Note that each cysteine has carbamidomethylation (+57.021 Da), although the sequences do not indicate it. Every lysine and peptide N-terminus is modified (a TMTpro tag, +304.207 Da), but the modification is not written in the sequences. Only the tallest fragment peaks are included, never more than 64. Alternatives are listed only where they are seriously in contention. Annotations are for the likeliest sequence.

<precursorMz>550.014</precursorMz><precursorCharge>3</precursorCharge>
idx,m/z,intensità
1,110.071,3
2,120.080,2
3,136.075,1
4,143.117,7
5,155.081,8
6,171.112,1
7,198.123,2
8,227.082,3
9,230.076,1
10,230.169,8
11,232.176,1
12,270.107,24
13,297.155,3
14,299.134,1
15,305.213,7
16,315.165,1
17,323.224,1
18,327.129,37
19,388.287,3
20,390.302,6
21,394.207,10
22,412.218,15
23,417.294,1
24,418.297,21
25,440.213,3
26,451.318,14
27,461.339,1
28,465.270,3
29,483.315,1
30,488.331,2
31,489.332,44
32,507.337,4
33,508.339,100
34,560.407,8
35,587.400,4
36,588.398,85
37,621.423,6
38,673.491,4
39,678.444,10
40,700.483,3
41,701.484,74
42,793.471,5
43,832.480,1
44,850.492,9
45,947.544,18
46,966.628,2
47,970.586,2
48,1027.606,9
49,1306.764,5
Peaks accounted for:
451.318,y1 +K
508.339,y2 +G
621.423,y3 +I
678.444,y4 +G
793.471,y5 +D
850.492,y6 +G
947.544,y7 +P
418.297,b1 +I
489.332,b2 +A
588.398,b3 +V
701.484,b4 +L
970.586,b7 +PGD
1027.606,b8 +G
832.480,y6-H2O
465.270,y7-H2O 2+
390.302,a1
461.339,a2
560.407,a3
673.491,a4
143.117,int AV-CO
155.081,int PG
171.112,int AV
230.076,int GDG
270.107,int PGD
327.129,int PGDG
440.213,int PGDGI
305.213,whole tag
Peptide candidates:
- IAVLPGDGIGK (99%)
Calculated monoisotopic mass: 1647.0216 Da; Share of listed intensity explained: 87%; Backbone bonds with an ion: 10 of 10; Observed mass: 1647.020 Da

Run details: Protease: trypsin. Measurements were performed with Orbitrap Exploris 480 as the instrument. The software merged each recognised isotope cluster into one peak at charge 1.